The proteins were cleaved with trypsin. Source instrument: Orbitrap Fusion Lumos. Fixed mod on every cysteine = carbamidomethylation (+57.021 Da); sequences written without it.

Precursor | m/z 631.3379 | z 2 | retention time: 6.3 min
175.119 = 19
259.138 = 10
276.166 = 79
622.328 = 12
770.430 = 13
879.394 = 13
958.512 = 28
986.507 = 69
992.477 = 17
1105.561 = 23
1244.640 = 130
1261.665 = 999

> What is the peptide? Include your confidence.
RLLGCLGSETR (prob. 0.99)

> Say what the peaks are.
175.12: y1 +R, 276.17: y2 +T, 879.39: y8, 992.48: y9 +L, 1105.56: y10 +L, 770.43: b7, 986.51: b9 +SE, 259.14: y2-NH3, 958.51: a9, 622.33: p-H2O++, 1261.67: p

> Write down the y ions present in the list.
y1, y2, y8, y9 and y10.

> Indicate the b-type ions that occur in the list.
b7 and b9.

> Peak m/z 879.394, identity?
The peak at m/z 879.394 is y8: the last 8 residues (GCLGSETR), charge 1+.